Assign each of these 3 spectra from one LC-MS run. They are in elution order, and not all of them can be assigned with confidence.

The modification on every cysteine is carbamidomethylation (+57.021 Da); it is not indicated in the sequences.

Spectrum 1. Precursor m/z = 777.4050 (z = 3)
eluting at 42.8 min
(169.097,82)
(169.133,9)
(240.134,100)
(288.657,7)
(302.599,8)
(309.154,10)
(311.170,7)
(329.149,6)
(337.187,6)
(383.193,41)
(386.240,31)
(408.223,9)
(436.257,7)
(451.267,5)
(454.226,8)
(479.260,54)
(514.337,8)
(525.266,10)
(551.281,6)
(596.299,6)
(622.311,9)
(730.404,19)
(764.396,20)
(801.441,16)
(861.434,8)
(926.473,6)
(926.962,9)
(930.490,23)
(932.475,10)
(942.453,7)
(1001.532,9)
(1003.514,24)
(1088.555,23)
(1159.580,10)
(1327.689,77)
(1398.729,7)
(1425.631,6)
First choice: unidentified

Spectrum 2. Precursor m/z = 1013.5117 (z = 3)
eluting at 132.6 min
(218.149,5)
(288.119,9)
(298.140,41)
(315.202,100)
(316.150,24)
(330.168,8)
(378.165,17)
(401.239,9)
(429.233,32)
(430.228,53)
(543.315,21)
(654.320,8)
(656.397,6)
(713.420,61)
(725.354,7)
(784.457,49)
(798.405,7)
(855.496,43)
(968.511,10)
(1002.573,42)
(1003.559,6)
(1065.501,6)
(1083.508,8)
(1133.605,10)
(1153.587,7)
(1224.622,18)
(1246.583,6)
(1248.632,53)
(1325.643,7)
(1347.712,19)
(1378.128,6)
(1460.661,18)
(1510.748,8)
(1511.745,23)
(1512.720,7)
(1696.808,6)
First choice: none found

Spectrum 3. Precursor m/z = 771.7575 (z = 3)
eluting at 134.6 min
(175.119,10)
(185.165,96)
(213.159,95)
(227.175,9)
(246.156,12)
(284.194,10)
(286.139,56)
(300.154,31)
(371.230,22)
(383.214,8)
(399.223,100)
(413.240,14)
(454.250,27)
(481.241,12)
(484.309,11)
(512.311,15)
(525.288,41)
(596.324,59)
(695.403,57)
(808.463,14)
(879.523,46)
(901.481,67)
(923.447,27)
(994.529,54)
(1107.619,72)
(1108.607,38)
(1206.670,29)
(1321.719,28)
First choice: unassigned

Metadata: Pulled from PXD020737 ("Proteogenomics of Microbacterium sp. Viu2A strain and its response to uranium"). The sample under study is from Microbacterium sp. Shotgun proteomics of the bacterium Microbacterium sp. Viu2A exposed to 10 µM uranyl nitrate versus an unexposed control. Cells were sampled 30 min, 4 h and 24 h after exposure, and proteins were identified against a database derived from the strain's complete genome. Proteins separated briefly by SDS-PAGE, excised as polyacrylamide bands, trypsin-digested; peptides analysed by nanoLC-MS/MS on a Q Exactive HF with a 180-min gradient. The sample: strain: Viu2A. Enzyme used for proteolysis: trypsin. Spectra were acquired on Q Exactive HF.